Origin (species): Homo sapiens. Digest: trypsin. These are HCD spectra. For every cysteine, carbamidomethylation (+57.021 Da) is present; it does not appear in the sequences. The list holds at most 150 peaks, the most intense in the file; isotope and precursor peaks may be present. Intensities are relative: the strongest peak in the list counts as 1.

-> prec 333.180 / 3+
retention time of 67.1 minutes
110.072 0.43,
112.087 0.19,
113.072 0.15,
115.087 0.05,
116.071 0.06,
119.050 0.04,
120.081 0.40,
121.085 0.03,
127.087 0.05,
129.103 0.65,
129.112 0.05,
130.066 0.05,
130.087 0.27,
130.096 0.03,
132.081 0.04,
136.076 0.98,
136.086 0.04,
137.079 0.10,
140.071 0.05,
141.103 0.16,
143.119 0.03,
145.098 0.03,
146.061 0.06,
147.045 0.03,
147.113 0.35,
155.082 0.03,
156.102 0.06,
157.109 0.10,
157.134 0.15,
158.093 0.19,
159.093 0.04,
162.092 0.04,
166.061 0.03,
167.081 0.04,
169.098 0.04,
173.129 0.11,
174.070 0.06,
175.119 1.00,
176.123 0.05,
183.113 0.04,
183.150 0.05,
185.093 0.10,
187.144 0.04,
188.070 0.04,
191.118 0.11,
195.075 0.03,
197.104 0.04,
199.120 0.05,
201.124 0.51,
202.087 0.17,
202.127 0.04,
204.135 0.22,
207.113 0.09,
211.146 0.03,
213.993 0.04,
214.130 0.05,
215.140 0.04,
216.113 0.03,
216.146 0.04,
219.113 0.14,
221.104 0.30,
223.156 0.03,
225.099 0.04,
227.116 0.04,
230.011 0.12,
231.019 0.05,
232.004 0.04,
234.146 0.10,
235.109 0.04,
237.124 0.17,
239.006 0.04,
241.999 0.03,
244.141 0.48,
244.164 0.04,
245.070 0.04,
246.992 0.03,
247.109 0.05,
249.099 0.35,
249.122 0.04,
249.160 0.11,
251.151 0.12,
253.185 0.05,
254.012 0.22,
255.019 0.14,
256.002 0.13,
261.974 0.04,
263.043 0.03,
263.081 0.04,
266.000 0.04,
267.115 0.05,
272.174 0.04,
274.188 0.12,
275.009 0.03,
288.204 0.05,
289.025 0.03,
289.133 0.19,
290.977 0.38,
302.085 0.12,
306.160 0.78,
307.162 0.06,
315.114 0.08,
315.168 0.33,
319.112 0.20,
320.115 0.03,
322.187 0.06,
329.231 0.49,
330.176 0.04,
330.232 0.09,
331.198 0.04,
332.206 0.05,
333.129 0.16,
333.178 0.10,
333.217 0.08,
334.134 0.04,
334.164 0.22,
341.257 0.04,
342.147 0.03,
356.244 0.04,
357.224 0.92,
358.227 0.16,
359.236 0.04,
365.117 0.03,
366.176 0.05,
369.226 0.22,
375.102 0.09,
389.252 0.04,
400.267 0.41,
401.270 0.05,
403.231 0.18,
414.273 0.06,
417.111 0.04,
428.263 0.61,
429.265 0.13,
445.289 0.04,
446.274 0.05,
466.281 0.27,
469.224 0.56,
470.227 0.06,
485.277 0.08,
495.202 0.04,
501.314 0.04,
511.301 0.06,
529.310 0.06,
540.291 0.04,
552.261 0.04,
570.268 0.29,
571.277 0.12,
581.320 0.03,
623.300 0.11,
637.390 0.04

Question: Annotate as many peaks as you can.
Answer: {"112.087": "imm(R-NH3)", "129.112": "a1", "136.076": "imm(Y)", "137.079": "imm(Y) isotope", "157.109": "y1-H2O", "158.093": "y1-NH3", "175.119": "y1", "176.123": "y1 isotope", "216.146": "a2", "227.116": "b2-NH3", "244.141": "b2", "289.133": "y2-NH3", "306.160": "y2", "307.162": "y2 isotope", "329.231": "a3", "330.232": "a3 isotope", "333.178": "parent+++", "357.224": "b3", "358.227": "b3 isotope", "400.267": "a4", "401.270": "a4 isotope", "428.263": "b4", "429.265": "b4 isotope", "469.224": "y3", "470.227": "y3 isotope", "501.314": "a5", "511.301": "b5-H2O", "529.310": "b5", "552.261": "y4-H2O", "570.268": "y4", "571.277": "y4 isotope", "623.300": "y5-H2O"}

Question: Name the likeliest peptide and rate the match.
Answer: RSLATYMR
Assignment confidence: almost certain, 99%
Alternative assignments: -

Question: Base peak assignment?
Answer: mz=175.119; ion=y1; description=the last residue (R), charge 1+

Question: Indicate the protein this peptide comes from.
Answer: DNA replication complex GINS protein PSF1 (GINS1, Q14691), residues 119 to 126.

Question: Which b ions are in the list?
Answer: b2, b3, b4 and b5.

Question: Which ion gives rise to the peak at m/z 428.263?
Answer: Assignment for m/z 428.263: b4, i.e. the first 4 residues (RSLA), charge 1+.